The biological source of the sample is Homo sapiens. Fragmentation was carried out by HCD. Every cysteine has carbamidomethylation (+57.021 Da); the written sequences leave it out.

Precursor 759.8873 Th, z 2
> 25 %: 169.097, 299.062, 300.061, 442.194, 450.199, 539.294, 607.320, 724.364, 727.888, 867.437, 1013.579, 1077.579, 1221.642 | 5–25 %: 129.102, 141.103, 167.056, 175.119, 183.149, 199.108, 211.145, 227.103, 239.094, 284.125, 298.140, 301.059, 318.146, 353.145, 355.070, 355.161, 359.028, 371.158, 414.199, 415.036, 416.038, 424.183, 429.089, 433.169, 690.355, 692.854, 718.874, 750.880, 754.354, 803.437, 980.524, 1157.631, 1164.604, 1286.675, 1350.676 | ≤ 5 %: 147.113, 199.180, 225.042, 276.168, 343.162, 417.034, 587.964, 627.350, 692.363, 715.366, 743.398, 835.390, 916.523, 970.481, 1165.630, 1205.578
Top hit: APEGSPILM(+15.99)PAYTR (0.99)
Mods: oxidation on M9 | Elemental formula: C67H107N17O21S | Calculated monoisotopic mass: 1517.7548 Da | Intensity explained: 68% | Protein match: Oxaloacetate tautomerase FAHD1, mitochondrial (FAHD1, Q6P587) | Protein positions: 50-63 | Measured neutral mass: 1517.760 Da
What each peak is:
| m/z | ion |
|---|---|
| 141.103 | a2 |
| 169.097 | b2 |
| 175.119 | y1 |
| 183.149 | internal-PI-CO |
| 199.108 | internal-PE-CO |
| 211.145 | internal-PI |
| 227.103 | internal-PE |
| 276.168 | y2 |
| 284.125 | internal-PEG |
| 298.140 | b3 |
| 355.161 | b4 |
| 371.158 | internal-PEGS |
| 414.199 | a5 |
| 424.183 | b5-H2O |
| 442.194 | b5 |
| 539.294 | y9++ |
| 607.320 | y5 |
| 690.355 | y6-CH4SO |
| 692.363 | y13-CH4SO++ |
| 715.366 | y13-H2O++ |
| 724.364 | y13++ |
| 727.888 | prec-CH4SO++ |
| 750.880 | prec-H2O++ |
| 754.354 | y6 |
| 803.437 | y7-CH4SO |
| 867.437 | y7 |
| 916.523 | y8-CH4SO |
| 980.524 | y8 |
| 1013.579 | y9-CH4SO |
| 1077.579 | y9 |
| 1157.631 | y11-CH4SO |
| 1164.604 | y10 |
| 1221.642 | y11 |
| 1286.675 | y12-CH4SO |
| 1350.676 | y12 |